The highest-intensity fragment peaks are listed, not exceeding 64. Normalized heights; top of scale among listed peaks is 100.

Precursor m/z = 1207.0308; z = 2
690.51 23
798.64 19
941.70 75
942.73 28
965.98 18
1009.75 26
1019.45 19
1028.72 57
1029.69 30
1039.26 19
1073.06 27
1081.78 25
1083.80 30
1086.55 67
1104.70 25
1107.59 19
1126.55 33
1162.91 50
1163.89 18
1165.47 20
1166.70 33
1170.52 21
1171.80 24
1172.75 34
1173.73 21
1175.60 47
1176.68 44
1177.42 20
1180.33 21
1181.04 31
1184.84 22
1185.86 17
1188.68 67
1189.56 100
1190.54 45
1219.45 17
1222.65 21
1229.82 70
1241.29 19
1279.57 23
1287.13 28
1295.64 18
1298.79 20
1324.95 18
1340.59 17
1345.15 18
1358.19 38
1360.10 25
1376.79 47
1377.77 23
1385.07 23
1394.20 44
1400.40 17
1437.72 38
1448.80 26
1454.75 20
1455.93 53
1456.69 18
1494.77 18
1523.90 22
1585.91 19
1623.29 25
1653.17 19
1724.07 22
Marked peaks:
  941.70 y9
  1028.72 y10 +S
  1172.75 y12 +GS
  1229.82 y13 +G
  1376.79 y14 +F
  1523.90 y15 +F
  1724.07 y17 +AE
  690.51 b6
  1184.84 b10
  1298.79 b12 +GG
  1166.70 b10-H2O
  1454.75 b14-H2O
  1009.75 a9
  942.73 y9+i
  1029.69 y10+i
  1173.73 y12+i
  1185.86 b10+i
  1377.77 y14+i
Call: NAEDIFAEFFGGSSPFGM(+15.99)GGFGR
Confidence: 90%
Competing matches: none in contention
Modified residues: oxidation on M18
Elemental formula: C109H149N27O34S
Calculated mass: 2412.0481 Da
Precursor error: -0.4 ppm
Protein: J domain-containing protein (SELMODRAFT_231730, D8RJ89)
Precursor neutral mass: 2412.047 Da
Order not fixed by the main ion series: N1-F6, A7-E8, P15-R23

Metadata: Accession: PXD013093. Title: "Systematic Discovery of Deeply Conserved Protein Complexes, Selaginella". Origin (species): Selaginella moellendorffii. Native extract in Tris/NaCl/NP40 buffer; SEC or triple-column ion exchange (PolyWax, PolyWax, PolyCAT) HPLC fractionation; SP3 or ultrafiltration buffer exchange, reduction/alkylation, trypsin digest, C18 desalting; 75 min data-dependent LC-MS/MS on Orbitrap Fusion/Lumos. Recorded for this sample: run type: fraction series; material: green tissue; extract: native protein extract, size exclusion chromatography; fraction: SEC fraction 05. The protease used was trypsin. Acquisition instrument: Orbitrap Fusion Lumos. Fragment masses are of low resolution, good to about 0.5 m/z.